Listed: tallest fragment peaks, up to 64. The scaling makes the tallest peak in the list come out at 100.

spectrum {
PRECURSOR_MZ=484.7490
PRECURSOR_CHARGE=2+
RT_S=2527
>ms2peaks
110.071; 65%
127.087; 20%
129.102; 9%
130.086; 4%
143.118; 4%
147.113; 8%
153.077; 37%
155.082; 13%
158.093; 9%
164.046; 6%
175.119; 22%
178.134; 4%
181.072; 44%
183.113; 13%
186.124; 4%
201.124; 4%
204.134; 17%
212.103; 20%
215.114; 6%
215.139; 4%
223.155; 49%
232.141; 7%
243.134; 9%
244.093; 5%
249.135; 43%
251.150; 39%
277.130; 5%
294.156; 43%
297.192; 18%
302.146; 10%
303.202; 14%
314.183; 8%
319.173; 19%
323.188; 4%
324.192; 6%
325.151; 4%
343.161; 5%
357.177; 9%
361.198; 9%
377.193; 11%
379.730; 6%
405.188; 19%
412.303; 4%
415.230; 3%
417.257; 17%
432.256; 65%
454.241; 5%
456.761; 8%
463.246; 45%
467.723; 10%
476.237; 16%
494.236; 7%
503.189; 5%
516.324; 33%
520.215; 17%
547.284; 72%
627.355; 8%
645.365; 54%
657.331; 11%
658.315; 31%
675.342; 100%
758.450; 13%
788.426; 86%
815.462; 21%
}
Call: [+43.0058]-HLQDLSGR (secure)
Calculated monoisotopic mass: 967.4835 Da
Error: -0.1 ppm
Bond coverage: 7 of 7
Organism: Homo sapiens
Precursor neutral mass: 967.483 Da
Peaks accounted for:
* 175.12 = y1
* 232.14 = y2
* 319.17 = y3
* 432.26 = y4
* 547.28 = y5
* 675.34 = y6
* 788.43 = y7
* 181.07 = b1
* 294.16 = b2
* 158.09 = y1-NH3
* 215.11 = y2-NH3
* 302.15 = y3-NH3
* 415.23 = y4-NH3
* 657.33 = y6-H2O
* 658.32 = y6-NH3
* 405.19 = b3-NH3
* 520.22 = b4-NH3
* 153.08 = a1
* 476.24 = parent-NH3²⁺
* 183.11 = internal LS-H2O
* 201.12 = internal LS
* 244.09 = internal QD
* 357.18 = internal LQD
* 110.07 = imm. H

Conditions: The sample under study is from Homo sapiens. Protease used: trypsin. Fragmentation was carried out by HCD.